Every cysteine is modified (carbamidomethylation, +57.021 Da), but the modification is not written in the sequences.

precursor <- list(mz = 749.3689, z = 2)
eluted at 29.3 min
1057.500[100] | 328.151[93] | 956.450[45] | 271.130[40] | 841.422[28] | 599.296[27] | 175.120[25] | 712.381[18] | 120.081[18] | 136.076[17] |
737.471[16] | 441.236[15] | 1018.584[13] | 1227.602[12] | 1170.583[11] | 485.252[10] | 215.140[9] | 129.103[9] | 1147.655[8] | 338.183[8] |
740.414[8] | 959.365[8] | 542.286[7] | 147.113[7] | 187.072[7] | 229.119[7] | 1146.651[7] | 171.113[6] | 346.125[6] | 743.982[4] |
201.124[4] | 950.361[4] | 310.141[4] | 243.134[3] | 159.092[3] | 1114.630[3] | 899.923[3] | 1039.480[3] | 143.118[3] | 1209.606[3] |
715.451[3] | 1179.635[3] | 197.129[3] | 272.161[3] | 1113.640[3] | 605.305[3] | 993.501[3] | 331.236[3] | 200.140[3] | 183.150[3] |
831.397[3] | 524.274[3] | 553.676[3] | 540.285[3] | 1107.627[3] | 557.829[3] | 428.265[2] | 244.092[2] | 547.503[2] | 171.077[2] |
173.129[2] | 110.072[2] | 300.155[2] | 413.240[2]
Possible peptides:
- [Formyl]-LEGLTDEINFYR, 85%
- anything else, 15%
Monoisotopic mass: 1496.7147 Da; Explained intensity: 78%; Cleavages seen: 10 of 11; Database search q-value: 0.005
Annotated peaks: 1057.500 y8, 328.151 b3, 956.450 y7, 271.130 b2, 841.422 y6, 599.296 y4, 175.120 y1, 712.381 y5, 120.081 imm F, 136.076 imm Y, 441.236 b4, 1227.602 y10, 1170.583 y9, 485.252 y3, 215.140 internal-LT, 338.183 y2, 542.286 b5, 187.072 internal-EG, 171.113 internal-GL, 346.125 internal-TDE, 310.141 b3-H2O, 243.134 a2, 1039.480 y8-H2O, 143.118 internal-GL-CO, 197.129 internal-LT-H2O, 272.161 internal-GLT, 605.305 y10-H2O^2+, 524.274 b5-H2O, 300.155 a3, 413.240 a4

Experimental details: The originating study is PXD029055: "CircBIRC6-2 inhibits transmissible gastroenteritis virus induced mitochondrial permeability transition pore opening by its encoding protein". organism=Sus scrofa domesticus. IPEC-J2 cells transfected with Flag-BIRC6-236aa for 48 h, then infected with TGEV at 1 MOI for 12 h. Lysates immunoprecipitated with anti-Flag or IgG on protein A/G agarose, run on SDS-PAGE, trypsin digested, nanoLC-MS/MS on Orbitrap (DDA). Conditions of this sample: strain: IPEC-J2; material: cells; genotype: overexpression of Flag-BIRC6-236aa; treatment: TGEV infection; dose: 1 MOI; time: 12 h after infection; extract: anti-Flag immunoprecipitate. Cleavage enzyme: trypsin. Instrument: Orbitrap Fusion Lumos; fragmentation: HCD.